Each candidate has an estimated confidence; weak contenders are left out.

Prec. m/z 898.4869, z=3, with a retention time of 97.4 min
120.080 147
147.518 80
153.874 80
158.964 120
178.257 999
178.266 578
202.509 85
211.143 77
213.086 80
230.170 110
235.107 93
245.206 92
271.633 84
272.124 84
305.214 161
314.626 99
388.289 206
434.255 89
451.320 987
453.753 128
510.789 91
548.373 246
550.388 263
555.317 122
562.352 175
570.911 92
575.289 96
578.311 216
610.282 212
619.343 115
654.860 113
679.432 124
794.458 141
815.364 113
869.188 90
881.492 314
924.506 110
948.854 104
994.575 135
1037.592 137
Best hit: EK[TMTpro]FSQLAEAYEVLSDEVK[TMTpro] - 99%
Mods: a TMTpro tag on K2 and a TMTpro tag on K18; Elemental formula: C109[13C]14H195N23[15N]4O39; Explained intensity: 45%; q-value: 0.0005; Protein: DnaJ homolog subfamily A member 3, mitochondrial (Dnaja3, Q99M87); Position in protein: 133-150; Observed mass: 2692.439 Da; Residues the ladder does not order: E1-K2, F3-Q5, A7-E8, Y10-V12
What each peak is: {"imm. F": 120.08, "internal FS": 235.11, "internal AEA": 272.12, "whole tag": 305.21, "y1": 451.32, "b5-H2O 2+": 453.75, "b6-NH3 2+": 510.79, "y2": 550.39, "b2": 562.35, "b8 2+": 619.34, "b9 2+": 654.86, "y3": 679.43, "y4": 794.46, "y5": 881.49, "b5": 924.51, "y6": 994.58, "b6": 1037.59}

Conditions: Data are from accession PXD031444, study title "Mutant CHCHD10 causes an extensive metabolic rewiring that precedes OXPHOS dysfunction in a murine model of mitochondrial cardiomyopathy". Species sampled: Mus musculus. Sample conditions: material: heart. Digestion enzyme: trypsin. Spectra from Orbitrap Fusion Lumos, fragmentation method HCD.